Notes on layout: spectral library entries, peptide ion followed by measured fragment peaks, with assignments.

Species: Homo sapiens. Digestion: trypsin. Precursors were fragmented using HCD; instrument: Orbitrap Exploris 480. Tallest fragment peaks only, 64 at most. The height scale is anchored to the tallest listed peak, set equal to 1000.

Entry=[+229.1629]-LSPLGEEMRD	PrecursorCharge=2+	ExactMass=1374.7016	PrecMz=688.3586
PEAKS
'110.0712': 441
'112.0759': 111
'112.0871': 42 [imm R-NH3]
'115.0869': 50
'120.0808': 139
'133.0428': 84
'136.0757': 138
'171.0762': 45
'173.1497': 62
'175.1188': 155
'176.1601': 56
'186.1526': 48
'188.1601': 71
'201.1235': 43
'230.1701': 1000 [whole tag]
'248.1805': 245
'273.1215': 64 [y2-NH3]
'283.1400': 71
'308.1768': 105
'311.1350': 123
'315.2587': 148 [a1]
'329.2396': 41
'343.2544': 178 [b1]
'376.2758': 307
'401.2083': 430
'421.1863': 113 [y3]
'430.2861': 167 [b2]
'443.7531': 86
'447.3137': 59
'457.7505': 46
'458.2807': 42
'463.3098': 98
'473.3289': 87
'478.2838': 63
'492.2580': 41
'528.3323': 44
'550.2286': 56 [y4]
'572.3212': 74
'587.3249': 73
'615.3474': 50
'621.3770': 43
'622.3568': 43
'630.8462': 134
'640.4171': 59 [b4]
'656.8507': 56
'671.3922': 55
'692.4159': 59
'697.4533': 65
'770.4471': 50
'801.4073': 130
'826.4865': 112 [b6]
'880.4247': 56
'946.4293': 145 [y8]
'951.4652': 64
'955.5358': 121 [b7]
'956.5213': 55
'1033.4617': 157 [y9]
'1103.5782': 48
'1146.5620': 58
'1157.5967': 52
'1217.5991': 97
'1218.5779': 177
'1220.5854': 149
'1221.5853': 165
END
Match probability: 0.99

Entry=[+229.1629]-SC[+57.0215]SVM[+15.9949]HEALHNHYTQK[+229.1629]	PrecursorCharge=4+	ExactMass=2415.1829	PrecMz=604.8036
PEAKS
'110.0712': 575 [imm H]
'110.0805': 31
'133.0427': 134 [imm C(cam)]
'136.0758': 96 [imm Y]
'175.1191': 30
'230.1694': 129 [whole tag]
'232.1395': 36
'248.1792': 91
'252.1083': 57
'270.1095': 49
'359.2122': 46
'376.2765': 133 [y1]
'402.2527': 35
'437.7097': 36
'442.2500': 89
'455.2292': 40
'459.2318': 127
'460.2668': 100
'467.7377': 48
'468.2373': 901
'477.2323': 37 [b2]
'494.7536': 49
'503.2830': 36
'503.7554': 1000
'504.3364': 90 [y2]
'506.7451': 49
'507.2406': 29
'513.9127': 33
'516.7454': 197
'519.5889': 39
'525.2389': 31
'525.7497': 205
'530.7337': 35
'536.2711': 52 [y11^3+]
'538.7439': 77 [b7^2+]
'539.2516': 83
'539.7479': 430
'542.2591': 49
'548.2590': 137
'564.2621': 133 [b3]
'574.2569': 72 [b8^2+]
'577.3160': 52
'578.8049': 30 [y7^2+]
'598.7972': 45
'623.3220': 104
'635.3438': 86 [y8^2+]
'640.3520': 57
'653.3364': 30
'662.3484': 29 [y9-NH3^2+]
'663.3331': 136 [b4]
'670.8629': 29 [y9^2+]
'680.3452': 208
'724.3473': 33
'735.3750': 31 [y10^2+]
'746.3743': 84 [b5-CH4SO]
'756.3567': 29 [b11^2+]
'768.4439': 164 [y4]
'781.3977': 47
'809.3904': 247
'810.3749': 55 [b5]
'826.4139': 66
'905.5132': 50 [y5]
'1019.5561': 34 [y6]
'1078.4838': 56
END
Match probability: 0.98

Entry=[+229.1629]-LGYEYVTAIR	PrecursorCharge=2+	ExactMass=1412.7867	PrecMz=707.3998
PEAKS
'110.0712': 343
'112.0868': 63 [imm R-NH3]
'115.0867': 68
'116.0704': 70
'120.0809': 210
'136.0757': 249 [imm Y]
'157.1339': 57 [int(AI-CO)]
'158.0919': 89 [y1-NH3]
'175.1187': 569 [y1]
'185.1275': 46 [int(AI)]
'186.1534': 59
'188.1595': 88
'193.0977': 62
'226.1190': 55
'230.1701': 1000 [whole tag]
'248.1814': 142
'263.6871': 71
'271.1768': 124 [y2-NH3]
'315.2580': 231 [a1]
'342.2110': 54 [y3-NH3]
'343.2551': 131 [b1]
'346.1767': 58
'350.1338': 54 [int(GYE)]
'376.2760': 205
'400.2748': 116 [b2]
'425.7071': 51
'433.2998': 58
'460.2867': 73 [y4]
'513.2015': 56
'519.8121': 95
'521.2940': 43
'535.3452': 61 [a3]
'559.3483': 54 [y5]
'563.3398': 123 [b3]
'569.8464': 45
'570.3567': 100
'635.3384': 94
'664.3825': 95 [a4]
'678.3949': 49
'685.3909': 86
'691.3762': 57
'692.3801': 505 [b4]
'698.4017': 89 [prec-H2O^2+]
'722.4155': 231 [y6]
'827.4557': 87
'851.4562': 83 [y7]
'855.4434': 568 [b5]
'926.5204': 66 [a6]
'954.5044': 220 [b6]
'1011.5463': 103
'1014.5201': 86 [y8]
'1027.5326': 54
'1037.5492': 110 [b7-H2O]
'1055.5562': 159 [b7]
'1071.5432': 413 [y9]
'1108.5793': 58 [b8-H2O]
'1126.6022': 159 [b8]
'1184.6262': 225
'1212.6566': 44
'1238.6587': 87
'1241.6605': 108
'1255.6676': 507
'1256.6692': 511
'1258.6820': 467
END
Match probability: 0.99

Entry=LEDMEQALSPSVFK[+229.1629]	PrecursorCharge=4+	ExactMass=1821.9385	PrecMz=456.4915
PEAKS
'110.0714': 42
'120.0807': 901 [imm F]
'136.0760': 97
'157.0968': 148 [int(SP-CO)]
'157.1333': 46 [int(AL-CO)]
'167.0816': 100 [int(SP-H2O)]
'173.1487': 41
'185.0918': 178 [int(SP)]
'185.1275': 36 [int(AL)]
'215.1390': 102 [a2]
'219.0807': 57
'219.1492': 39
'227.1031': 49
'230.1697': 460 [whole tag]
'240.0971': 48
'243.1344': 125 [b2]
'245.0765': 52 [int(ED)]
'248.1808': 88
'254.1138': 127 [int(SPS-H2O)]
'261.0904': 43 [int(ME)]
'262.1747': 69 [y2^2+]
'266.1504': 53
'272.1247': 44 [int(SPS)]
'272.1921': 64
'298.1747': 79 [int(LSP)]
'306.6854': 149
'342.5680': 37
'343.2539': 70
'351.9004': 46
'358.1065': 45 [int(EDM-H2O)]
'358.1607': 361 [b3]
'375.2717': 60
'376.1189': 36 [int(EDM)]
'376.2758': 975 [y1]
'386.2612': 120
'393.2346': 81
'403.7534': 52 [y5^2+]
'413.2080': 36
'414.2982': 107
'442.3169': 70
'489.2075': 39 [b4]
'506.3199': 219 [y2-NH3]
'523.3438': 1000 [y2]
'527.3422': 70
'612.3668': 85
'618.2446': 67 [b5]
'622.4124': 121 [y3]
'625.8796': 44
'630.3763': 98
'634.3892': 46
'641.3854': 46
'669.3793': 182
'673.4117': 48
'683.3996': 64
'701.4142': 396
'709.4434': 118 [y4]
'746.3008': 43 [b6]
'770.4290': 60
'786.5056': 64
'798.4257': 173
'806.4985': 64 [y5]
'814.4993': 147
'817.3444': 53 [b7]
'1038.6163': 69
END
Match probability: 0.99